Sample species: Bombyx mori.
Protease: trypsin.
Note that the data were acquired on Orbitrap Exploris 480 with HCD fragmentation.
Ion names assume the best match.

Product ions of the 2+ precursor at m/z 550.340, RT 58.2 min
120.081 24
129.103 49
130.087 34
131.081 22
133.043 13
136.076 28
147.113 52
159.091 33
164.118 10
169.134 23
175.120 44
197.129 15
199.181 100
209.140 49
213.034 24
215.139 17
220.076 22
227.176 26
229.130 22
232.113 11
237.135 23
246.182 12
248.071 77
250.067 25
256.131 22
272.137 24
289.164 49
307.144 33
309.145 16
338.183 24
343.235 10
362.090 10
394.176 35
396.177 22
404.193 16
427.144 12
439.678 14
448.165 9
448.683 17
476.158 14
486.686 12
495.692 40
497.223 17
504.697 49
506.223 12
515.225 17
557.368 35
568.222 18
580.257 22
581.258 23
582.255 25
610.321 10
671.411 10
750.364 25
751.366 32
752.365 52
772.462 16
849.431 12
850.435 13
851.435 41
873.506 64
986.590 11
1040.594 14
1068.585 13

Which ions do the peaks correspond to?
199.181 = a2; 873.506 = y8; 147.113 = y1; 129.103 = y1-H2O; 557.368 = y5; 130.087 = y1-NH3; 227.176 = b2; 772.462 = y7; 246.182 = y2; 986.590 = y9; 671.411 = y6

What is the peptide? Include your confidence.
IITTNPTIVK (confidence 0.99)
Looks chimeric with: SC[+57.0215]VGIWSC[+57.0215]K [z=2] - 248.071 = b2; 307.144 = y2; 394.176 = y3; 580.257 = y4; 750.364 = y6; 849.431 = y7